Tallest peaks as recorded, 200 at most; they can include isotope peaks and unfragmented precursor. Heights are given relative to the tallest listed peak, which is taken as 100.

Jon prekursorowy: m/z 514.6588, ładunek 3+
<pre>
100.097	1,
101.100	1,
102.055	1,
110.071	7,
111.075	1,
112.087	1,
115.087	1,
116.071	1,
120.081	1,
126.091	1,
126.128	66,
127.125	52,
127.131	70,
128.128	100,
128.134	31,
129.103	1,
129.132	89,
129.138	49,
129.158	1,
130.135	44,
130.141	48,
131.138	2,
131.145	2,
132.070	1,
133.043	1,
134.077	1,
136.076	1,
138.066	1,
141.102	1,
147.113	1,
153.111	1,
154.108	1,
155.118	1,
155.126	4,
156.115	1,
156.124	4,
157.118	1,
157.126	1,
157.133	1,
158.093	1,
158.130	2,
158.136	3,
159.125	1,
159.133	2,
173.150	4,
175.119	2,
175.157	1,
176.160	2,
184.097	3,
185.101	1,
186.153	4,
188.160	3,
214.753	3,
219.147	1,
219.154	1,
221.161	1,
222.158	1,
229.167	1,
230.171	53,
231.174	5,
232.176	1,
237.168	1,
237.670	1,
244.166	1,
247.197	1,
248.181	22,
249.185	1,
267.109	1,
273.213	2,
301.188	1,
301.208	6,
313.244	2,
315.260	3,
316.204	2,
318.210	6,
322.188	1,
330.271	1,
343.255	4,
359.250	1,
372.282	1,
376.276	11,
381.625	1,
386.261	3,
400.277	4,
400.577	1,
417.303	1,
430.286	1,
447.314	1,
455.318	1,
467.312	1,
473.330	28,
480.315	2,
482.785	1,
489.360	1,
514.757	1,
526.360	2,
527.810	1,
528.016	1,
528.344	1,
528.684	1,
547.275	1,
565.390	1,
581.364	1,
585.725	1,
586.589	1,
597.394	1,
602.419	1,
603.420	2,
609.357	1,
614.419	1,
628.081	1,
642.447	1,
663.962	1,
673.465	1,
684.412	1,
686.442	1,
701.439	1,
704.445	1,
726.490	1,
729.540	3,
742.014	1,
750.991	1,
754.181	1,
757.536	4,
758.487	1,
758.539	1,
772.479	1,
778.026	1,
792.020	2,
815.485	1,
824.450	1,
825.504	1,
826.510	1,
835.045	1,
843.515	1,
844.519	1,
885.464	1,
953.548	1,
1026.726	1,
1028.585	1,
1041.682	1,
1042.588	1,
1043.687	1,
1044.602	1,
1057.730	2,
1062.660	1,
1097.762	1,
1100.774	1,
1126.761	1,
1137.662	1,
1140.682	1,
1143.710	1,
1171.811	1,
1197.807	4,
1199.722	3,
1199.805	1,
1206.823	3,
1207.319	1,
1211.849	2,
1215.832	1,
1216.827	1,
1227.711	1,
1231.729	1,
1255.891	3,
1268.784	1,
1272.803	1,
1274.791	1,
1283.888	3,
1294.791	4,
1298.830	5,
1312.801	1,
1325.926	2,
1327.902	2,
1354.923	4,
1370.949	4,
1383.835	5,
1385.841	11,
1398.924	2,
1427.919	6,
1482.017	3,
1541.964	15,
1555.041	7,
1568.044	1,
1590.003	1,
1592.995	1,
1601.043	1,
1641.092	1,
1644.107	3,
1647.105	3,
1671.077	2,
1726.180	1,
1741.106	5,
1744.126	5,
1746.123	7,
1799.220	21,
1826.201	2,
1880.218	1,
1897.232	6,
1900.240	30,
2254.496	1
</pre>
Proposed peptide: [TMT6plex]-LHEAEK[TMT6plex]K[TMT6plex] 75%
Identified fragments: reporter 128.13 | reporter 129.13 | reporter 127.13 | reporter 126.13 | whole tag 230.17 | reporter 127.13 | reporter 129.14 | reporter 130.14 | reporter 130.14 | reporter 128.13 | p+ 1541.96 | y1+ 376.28 | imm(H) 110.07 | whole tag iso1 231.17 | b1+ 343.26 | y6+ 1199.72 | a1+ 315.26 | reporter 131.14 | reporter 131.15 | b2+ 480.32 | y5+ 1062.66 | imm(E) 102.06 | y4++ 467.31 | y1-NH3+ 359.25 | b3+ 609.36 | a3+ 581.36 | imm(H) iso1 111.08 | y6+++ 400.58 | whole tag iso2 232.18

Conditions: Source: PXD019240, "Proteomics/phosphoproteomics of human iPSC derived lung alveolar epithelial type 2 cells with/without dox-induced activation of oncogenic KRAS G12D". This one is from Homo sapiens. The proteins were cleaved with trypsin. Spectra were acquired on Q Exactive HF-X. Multiply charged fragments may be listed at their singly charged m/z, since the data were charge-deconvoluted.